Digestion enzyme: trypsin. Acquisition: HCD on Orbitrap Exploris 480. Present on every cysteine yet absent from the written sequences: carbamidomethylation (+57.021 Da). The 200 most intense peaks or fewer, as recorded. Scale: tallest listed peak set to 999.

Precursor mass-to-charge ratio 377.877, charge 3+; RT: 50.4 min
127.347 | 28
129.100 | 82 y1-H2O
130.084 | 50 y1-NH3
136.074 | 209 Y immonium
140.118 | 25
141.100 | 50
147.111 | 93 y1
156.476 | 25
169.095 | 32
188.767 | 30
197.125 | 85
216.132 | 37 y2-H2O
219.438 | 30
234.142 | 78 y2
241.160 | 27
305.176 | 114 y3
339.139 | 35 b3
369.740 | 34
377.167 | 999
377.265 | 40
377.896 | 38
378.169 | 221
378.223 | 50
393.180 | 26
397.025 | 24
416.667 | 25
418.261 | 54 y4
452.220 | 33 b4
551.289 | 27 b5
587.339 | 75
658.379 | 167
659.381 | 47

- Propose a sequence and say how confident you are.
  NSHIVYLASK
Est. probability: 99%
Other candidates: none

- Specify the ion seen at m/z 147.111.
  m/z 147.111: y1, the last residue (K), charge 1+.

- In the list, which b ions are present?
  b3, b4 and b5.